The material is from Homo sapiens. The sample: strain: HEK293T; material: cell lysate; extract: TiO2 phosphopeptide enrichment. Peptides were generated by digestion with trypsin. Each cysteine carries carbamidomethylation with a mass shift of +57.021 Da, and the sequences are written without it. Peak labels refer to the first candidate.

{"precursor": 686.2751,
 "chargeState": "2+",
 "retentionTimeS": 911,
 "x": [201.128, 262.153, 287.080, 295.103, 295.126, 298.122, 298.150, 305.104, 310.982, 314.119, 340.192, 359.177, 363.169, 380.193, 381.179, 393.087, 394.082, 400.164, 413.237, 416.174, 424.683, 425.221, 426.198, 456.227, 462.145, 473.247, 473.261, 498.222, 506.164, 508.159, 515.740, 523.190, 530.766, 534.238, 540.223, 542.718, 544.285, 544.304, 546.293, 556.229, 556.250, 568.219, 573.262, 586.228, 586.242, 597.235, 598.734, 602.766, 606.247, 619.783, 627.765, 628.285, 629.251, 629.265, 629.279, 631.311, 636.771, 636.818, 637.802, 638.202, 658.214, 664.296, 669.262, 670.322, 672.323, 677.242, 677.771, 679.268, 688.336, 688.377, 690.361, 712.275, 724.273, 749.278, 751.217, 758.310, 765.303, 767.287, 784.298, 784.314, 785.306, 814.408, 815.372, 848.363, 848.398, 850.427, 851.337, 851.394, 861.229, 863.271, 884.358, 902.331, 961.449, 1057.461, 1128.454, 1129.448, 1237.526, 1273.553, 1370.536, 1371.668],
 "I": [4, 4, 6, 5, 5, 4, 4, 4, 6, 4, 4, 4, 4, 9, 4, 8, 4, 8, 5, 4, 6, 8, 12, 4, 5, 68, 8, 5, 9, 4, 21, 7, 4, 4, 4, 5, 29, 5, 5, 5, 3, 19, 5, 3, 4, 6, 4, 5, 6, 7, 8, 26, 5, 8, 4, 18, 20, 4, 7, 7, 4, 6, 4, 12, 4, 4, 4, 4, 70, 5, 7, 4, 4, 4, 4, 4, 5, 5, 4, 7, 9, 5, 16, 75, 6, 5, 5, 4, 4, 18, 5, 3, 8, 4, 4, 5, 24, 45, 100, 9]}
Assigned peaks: 848.363 is y8 | 688.336 is y7 | 473.247 is y4 | 544.285 is y5 | 515.740 is y10-H3PO4++ | 631.311 is y6 | 426.198 is b4-H3PO4 | 670.322 is y7-H2O | 506.164 is b4-H2O | 393.087 is b3-H2O | 961.449 is y9 | 424.683 is y8++ | 416.174 is y8-NH3++ | 262.153 is y2 | 456.227 is y4-NH3 | 1128.454 is y10 | 677.771 is p-NH3++ | 586.228 is b5-H3PO4
Peptide: ENS[+79.9663]LCGSAPNSR (prob. 0.99)
Chemical formula: C49H83N18O24PS | Bonds covered: 8 of 11 | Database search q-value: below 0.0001 | Protein: DNA excision repair protein ERCC-6-like (ERCC6L, Q2NKX8) | Location: 978-989 | Species: Homo sapiens | Neutral mass: 1370.536 Da | Order not fixed by the main ion series: E1-N2, P9-N10, S11-R12